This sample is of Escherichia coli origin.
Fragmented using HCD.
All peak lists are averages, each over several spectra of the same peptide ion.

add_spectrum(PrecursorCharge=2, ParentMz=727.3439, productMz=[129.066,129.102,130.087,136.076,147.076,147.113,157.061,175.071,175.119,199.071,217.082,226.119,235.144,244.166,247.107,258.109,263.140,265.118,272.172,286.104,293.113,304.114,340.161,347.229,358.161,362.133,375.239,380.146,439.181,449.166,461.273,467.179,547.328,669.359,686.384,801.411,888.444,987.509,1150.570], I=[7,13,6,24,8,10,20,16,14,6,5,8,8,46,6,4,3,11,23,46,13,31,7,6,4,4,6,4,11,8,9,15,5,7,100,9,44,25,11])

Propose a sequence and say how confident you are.
SSEYVSDPQNSLK
ID confidence: 99%

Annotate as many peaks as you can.
147.11 y1
347.23 y3
461.27 y4
686.38 y6
801.41 y7
888.44 y8
987.51 y9
1150.57 y10
175.07 b2
304.11 b3
467.18 b4
129.10 y1-H2O
130.09 y1-NH3
669.36 y6-NH3
157.06 b2-H2O
286.10 b3-H2O
449.17 b4-H2O
147.08 a2
439.18 a4
199.07 int SE-H2O
217.08 int SE
226.12 int PQ
235.14 int YV-CO
263.14 int YV
265.12 int EY-CO
293.11 int EY
340.16 int PQN
362.13 int SEY-H2O
380.15 int SEY
136.08 Y immonium